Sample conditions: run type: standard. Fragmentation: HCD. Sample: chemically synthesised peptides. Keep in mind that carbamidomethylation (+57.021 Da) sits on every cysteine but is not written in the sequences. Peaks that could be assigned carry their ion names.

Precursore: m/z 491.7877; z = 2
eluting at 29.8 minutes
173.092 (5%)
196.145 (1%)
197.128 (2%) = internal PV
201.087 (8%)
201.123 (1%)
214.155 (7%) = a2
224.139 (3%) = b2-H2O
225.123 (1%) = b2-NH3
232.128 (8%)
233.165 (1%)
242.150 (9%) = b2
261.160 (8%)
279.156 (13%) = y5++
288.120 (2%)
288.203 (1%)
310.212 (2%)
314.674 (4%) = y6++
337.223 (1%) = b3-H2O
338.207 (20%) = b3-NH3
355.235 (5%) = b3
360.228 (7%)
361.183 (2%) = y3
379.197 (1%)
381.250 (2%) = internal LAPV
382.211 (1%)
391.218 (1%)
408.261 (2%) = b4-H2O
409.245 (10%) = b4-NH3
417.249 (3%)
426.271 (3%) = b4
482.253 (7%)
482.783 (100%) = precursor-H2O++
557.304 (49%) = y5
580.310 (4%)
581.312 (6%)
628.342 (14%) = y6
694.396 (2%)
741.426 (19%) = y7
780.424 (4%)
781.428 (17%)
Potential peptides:
  QLLAPVEGR (confidence 98%)
Theoretical neutral mass: 981.5607 Da
Matched intensity: 75%
Bonds covered: 4 of 8
Measured neutral mass: 981.561 Da
Order not fixed by the main ion series: Q1-L2, P5-V6, E7-R9